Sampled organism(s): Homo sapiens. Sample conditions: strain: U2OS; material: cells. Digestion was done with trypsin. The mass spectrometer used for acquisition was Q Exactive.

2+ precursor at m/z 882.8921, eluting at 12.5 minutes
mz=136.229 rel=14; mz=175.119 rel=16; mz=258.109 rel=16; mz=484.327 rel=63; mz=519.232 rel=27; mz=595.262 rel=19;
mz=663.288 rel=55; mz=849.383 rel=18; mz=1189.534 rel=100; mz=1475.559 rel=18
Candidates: {"TSSVSNPQDSVGSPC[Carbamidomethyl]SR": "90%"}
PTMs: carbamidomethylation on C15 | Cleavages seen: 5 of 16 | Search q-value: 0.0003 | Protein match: Paxillin (PXN, P49023) | Residues: 94-110 | Taxon: Homo sapiens | Neutral mass: 1763.770 Da
Peak assignments:
y1 175.119
b3-H2O 258.109
y4 519.232
y11^2 595.262
y6 663.288
y8 849.383
y11 1189.534